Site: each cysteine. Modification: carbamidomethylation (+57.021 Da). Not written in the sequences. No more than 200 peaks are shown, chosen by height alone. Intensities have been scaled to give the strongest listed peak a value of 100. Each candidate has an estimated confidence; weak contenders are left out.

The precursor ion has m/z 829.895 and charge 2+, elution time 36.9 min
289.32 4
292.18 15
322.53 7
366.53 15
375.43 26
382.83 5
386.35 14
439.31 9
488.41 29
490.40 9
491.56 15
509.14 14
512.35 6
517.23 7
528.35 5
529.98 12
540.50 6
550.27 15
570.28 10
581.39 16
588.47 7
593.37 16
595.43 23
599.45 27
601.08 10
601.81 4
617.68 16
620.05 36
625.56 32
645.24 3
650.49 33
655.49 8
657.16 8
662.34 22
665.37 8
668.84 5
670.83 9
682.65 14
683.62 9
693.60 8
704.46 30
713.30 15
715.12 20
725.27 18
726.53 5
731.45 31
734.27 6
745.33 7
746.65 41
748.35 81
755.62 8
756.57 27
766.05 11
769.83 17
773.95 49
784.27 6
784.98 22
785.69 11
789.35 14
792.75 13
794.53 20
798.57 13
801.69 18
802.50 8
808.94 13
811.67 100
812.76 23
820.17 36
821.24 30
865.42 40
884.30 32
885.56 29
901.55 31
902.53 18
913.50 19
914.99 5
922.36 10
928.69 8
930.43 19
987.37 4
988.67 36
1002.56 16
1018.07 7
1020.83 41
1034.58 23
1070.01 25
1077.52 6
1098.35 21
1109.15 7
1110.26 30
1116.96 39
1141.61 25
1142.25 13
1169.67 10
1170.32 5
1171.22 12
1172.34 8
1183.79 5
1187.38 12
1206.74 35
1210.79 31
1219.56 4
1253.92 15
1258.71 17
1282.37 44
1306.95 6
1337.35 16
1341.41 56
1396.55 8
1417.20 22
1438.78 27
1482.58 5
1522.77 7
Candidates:
1. FGLAEM[+15.9949]EVTDEVFR	high
Modified residues: oxidation on M6 | Elemental formula: C73H111N17O25S
Peaks accounted for: y4+ = 550.27; y7+ = 865.42; y9+ = 1141.61; y11+ = 1341.41; y13++ = 756.57; b7+ = 794.53; a5+ = 490.40; y5+ or b6+ = 665.37

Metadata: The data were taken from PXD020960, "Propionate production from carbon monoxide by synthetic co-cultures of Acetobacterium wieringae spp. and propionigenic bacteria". Species in the dataset: Acetobacterium wieringae and Anaerotignum neopropionicum DSM 3847. Recorded for this sample: strain: Acetobacterium wieringae strain JM + Anaerotignum neopropionicum DSM 3847; material: cell pellet; treatment: carbon monoxide with 20 mM acetate; medium: basal medium with 1 mM formate, 0.1 g/L yeast extract, 20 mM acetate, CO/N2/CO2 (50:30:20) headspace; time: day 4; extract: SDS lysate, in-gel trypsin digest; fraction: gel slice 2. The protease here was trypsin. Note that the data were acquired on LTQ Orbitrap with CID fragmentation. Fragments were measured at unit resolution, so match them within 0.5 m/z.